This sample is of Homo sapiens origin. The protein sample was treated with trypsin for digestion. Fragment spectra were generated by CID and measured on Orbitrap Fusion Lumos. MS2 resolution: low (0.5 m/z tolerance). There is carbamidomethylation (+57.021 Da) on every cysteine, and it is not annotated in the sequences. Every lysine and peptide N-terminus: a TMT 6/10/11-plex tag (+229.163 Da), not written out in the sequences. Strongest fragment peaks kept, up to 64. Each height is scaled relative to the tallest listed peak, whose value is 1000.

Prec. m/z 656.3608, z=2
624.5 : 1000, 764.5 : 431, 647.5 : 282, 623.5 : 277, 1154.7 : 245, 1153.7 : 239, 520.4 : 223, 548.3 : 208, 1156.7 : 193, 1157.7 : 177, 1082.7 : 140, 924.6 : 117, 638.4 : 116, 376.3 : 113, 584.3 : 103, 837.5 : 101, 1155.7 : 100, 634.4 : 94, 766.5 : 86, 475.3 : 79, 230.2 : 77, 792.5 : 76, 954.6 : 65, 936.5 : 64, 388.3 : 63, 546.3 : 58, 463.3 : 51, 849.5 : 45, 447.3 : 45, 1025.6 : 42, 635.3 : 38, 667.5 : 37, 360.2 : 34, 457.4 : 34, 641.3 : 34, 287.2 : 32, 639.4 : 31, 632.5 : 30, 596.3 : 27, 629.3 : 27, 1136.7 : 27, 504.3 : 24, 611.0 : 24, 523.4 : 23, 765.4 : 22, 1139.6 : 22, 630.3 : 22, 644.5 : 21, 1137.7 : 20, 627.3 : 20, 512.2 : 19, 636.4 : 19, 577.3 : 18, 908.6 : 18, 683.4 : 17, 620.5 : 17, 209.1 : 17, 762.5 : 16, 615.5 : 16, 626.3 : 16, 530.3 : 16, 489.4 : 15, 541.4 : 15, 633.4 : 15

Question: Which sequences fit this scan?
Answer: GTCPFGSK (almost certain, 99%)

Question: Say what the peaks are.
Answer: [(764.5, "y5"), (647.5, "precursor-18^2+"), (520.4, "y3"), (548.3, "b3"), (924.6, "y6"), (376.3, "y1"), (792.5, "b5"), (936.5, "b7"), (388.3, "b2"), (849.5, "b6"), (1025.6, "y7"), (667.5, "y4"), (360.2, "a2"), (287.2, "b1"), (504.3, "y7-18^2+"), (765.4, "y5 iso1"), (627.3, "b4-18")]

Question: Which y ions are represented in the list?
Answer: y1, y3, y4, y5, y6 and y7.

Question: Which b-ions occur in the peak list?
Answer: b1, b2, b3, b5, b6 and b7.

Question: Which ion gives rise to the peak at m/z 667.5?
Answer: What appears at m/z 667.5 is y4, namely the last 4 residues (FGSK), charge 1+.